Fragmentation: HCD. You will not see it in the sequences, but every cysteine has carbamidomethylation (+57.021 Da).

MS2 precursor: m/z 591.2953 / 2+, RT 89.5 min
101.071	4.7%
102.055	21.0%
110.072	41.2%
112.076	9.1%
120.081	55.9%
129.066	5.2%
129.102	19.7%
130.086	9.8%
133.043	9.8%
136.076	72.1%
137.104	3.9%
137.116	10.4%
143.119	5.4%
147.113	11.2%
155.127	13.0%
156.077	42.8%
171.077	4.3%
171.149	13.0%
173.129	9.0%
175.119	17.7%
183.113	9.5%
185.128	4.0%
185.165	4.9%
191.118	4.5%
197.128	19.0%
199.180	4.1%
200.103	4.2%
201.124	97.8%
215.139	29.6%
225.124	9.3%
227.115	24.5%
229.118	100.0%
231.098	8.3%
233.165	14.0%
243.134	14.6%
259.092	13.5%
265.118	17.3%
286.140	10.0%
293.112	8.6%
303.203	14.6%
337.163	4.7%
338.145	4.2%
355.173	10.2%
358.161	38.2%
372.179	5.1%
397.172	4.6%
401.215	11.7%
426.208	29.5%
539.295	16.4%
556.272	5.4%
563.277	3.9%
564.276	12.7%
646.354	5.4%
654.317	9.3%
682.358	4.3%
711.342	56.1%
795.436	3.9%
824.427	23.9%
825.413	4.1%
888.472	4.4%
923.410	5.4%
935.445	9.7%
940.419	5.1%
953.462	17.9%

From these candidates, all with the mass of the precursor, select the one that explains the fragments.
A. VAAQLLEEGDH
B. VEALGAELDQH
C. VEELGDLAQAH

The answer is C. b and y ions matched in the spectrum: 2 for A, 3 for B and 11 for C.

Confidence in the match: 99%
Assignments: Q immonium (101.071); E immonium (102.055); H immonium (110.072); y1 (156.077); LA internal (185.128); AQ internal (200.103); a2 (201.124); EL-28 internal (215.139); EL-18 internal (225.124); y2 (227.115); b2 (229.118); EE-28 internal (231.098); EL internal (243.134); EE internal (259.092); LGD internal (286.140); y3-18 (337.163); y3-17 (338.145); y3 (355.173); b3 (358.161); EEL internal (372.179); y4 (426.208); y5 (539.295); y6 (654.317); y7 (711.342); y8 (824.427); y9 (953.462)